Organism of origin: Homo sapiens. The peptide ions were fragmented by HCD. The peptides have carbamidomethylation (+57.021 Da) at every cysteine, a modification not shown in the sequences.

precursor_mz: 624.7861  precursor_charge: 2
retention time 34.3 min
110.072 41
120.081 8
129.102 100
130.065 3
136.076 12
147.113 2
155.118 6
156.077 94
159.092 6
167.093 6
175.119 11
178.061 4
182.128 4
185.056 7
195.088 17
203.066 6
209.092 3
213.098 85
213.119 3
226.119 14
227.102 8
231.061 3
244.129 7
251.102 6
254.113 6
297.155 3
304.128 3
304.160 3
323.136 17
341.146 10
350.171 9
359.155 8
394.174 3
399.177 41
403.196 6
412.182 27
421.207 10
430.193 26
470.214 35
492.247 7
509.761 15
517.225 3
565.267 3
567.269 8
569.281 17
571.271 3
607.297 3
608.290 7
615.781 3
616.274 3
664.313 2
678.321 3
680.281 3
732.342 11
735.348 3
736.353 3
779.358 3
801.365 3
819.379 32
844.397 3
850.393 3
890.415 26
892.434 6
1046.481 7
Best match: DDKASYVAWGH (0.99)
Modifications: none
Calculated mass: 1247.5571 Da
Share of listed intensity explained: 68%
Cleavages seen: 10 of 10
Source protein: Omega-amidase NIT2 (NIT2, Q9NQR4)
Organism: Homo sapiens
Stretches of unproven order: none
Annotated peaks: 156.077 [y_1], 213.098 [y_2], 399.177 [y_3], 470.214 [y_4], 569.281 [y_5], 732.342 [y_6], 819.379 [y_7], 890.415 [y_8], 509.761 [y_9++], 567.269 [y_10++], 231.061 [b_2], 359.155 [b_3], 430.193 [b_4], 517.225 [b_5], 680.281 [b_6], 779.358 [b_7], 850.393 [b_8], 195.088 [y_2-H2O], 801.365 [y_7-H2O], 341.146 [b_3-H2O], 412.182 [b_4-H2O], 203.066 [a_2], 615.781 [p-H2O++], 616.274 [p-NH3++], 244.129 [internal-DK], 251.102 [internal-SY], 350.171 [internal-SYV], 421.207 [internal-ASYV], 110.072 [Imm-H], 136.076 [Imm-Y], 159.092 [Imm-W]